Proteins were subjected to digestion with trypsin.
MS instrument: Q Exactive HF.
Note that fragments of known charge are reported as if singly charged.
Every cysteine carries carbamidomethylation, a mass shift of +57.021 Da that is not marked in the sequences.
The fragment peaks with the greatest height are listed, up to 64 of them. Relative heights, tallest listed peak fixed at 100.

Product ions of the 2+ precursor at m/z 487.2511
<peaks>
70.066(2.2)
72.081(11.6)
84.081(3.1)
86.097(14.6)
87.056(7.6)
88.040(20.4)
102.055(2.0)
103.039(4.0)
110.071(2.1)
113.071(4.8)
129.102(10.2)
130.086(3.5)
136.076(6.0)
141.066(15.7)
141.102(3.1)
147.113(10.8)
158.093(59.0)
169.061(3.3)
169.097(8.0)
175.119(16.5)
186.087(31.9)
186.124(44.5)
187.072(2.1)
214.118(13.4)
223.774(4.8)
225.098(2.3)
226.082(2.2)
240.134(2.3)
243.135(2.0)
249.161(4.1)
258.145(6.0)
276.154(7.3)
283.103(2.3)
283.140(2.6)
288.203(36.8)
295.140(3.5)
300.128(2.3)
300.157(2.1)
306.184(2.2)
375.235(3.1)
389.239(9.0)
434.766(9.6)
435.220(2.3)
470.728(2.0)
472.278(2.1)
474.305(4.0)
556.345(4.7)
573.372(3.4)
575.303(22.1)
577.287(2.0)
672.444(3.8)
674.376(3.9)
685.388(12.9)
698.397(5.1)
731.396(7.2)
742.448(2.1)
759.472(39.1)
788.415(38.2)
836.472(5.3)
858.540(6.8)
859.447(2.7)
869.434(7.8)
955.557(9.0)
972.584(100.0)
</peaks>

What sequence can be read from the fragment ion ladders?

Neutral mass 972.488 Da (precursor m/z 487.2511, 2+).

y ions: C-terminus first, starting mass water plus a proton (19.018):
y1 147.113: +128.095 = K
y2 276.154: +129.041 = E
y3 389.239: +113.085 = L/I
y ion 575.303: +186.064 = maybe W, or A + D, or E + G; order not shown
y ion 674.376: +99.073 = V
y ion 731.396: +57.020 = G
y ion 788.415: +57.019 = G
y ion 859.447: +71.032 = A
MH+ minus the last y ion: 114.05 = N

Here is the b series, read from the N-terminus and starting from a proton (1.007):
b2 186.087: +185.080 = maybe A + N, or G + Q; order not shown
b ion 300.128: +114.041 = perhaps N, or G + G

That gives NAGGV[186.064 Da]LEK; these steps do not settle the rest. L stands for leucine or isoleucine, which have the same mass.

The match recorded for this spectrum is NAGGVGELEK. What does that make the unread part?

186.064 = GE (calculated 186.064)
Peptide mass: 972.488 Da (calculated).

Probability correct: 99%
Annotated peaks: 72.081 V immonium; 84.081 K-17 immonium; 86.097 L/I immonium; 87.056 a1; 102.055 E immonium; 129.102 y1-18; 130.086 y1-17; 147.113 y1; 158.093 a2; 169.061 b2-17; 186.087 b2; 214.118 internal GGV; 225.098 b3-18; 226.082 b3-17; 258.145 y2-18; 276.154 y2; 283.103 b4-17; 300.128 b4; 300.157 internal GEL; 389.239 y3; 575.303 y5; 674.376 y6; 731.396 y7; 788.415 y8; 859.447 y9